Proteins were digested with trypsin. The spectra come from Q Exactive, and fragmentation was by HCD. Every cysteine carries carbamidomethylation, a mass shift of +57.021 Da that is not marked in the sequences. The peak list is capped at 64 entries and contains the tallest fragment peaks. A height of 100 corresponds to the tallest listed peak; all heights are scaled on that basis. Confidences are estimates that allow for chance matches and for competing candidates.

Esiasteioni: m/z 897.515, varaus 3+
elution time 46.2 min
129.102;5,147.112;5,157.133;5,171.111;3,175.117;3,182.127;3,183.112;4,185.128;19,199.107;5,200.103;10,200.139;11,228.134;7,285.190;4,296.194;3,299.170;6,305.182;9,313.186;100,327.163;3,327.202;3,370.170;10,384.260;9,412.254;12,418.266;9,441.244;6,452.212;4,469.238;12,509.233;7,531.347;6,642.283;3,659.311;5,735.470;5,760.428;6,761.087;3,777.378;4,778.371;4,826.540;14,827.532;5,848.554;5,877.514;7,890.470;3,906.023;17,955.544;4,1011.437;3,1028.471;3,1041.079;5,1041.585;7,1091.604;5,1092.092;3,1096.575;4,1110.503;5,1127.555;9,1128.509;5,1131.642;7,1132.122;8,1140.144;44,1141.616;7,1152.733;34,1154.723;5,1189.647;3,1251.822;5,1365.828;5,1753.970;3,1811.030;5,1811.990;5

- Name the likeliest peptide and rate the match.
  IAQVPTGNVGPYQNVPTKPVVILSAK (99%)

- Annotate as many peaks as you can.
  129.102 (y1-H2O); 147.112 (y1); 157.133 (a2); 171.111 (PT-CO internal); 185.128 (b2); 199.107 (PT internal); 200.103 (AQ internal); 200.139 (y2-H2O); 228.134 (QV internal); 285.190 (a3); 296.194 (PVV internal); 299.170 (AQV internal); 305.182 (y3); 313.186 (b3); 327.202 (PTK internal); 370.170 (PTGN internal); 384.260 (a4); 412.254 (b4); 418.266 (y4); 469.238 (PTGNV internal); 531.347 (y5); 826.540 (y8); 877.514 (y16++); 906.023 (y17++); 955.544 (y18++); 1041.079 (y20++); 1041.585 (y20++ iso1); 1091.604 (y21++); 1131.642 (y22-NH3++); 1140.144 (y22++); 1152.733 (y11); 1251.822 (y12); 1365.828 (y13); 1811.030 (y17)

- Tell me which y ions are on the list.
  y1, y3, y4, y5, y8, y11, y12, y13, y16, y17, y18, y20, y21 and y22.

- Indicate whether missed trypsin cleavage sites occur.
  Missed cleavages: none.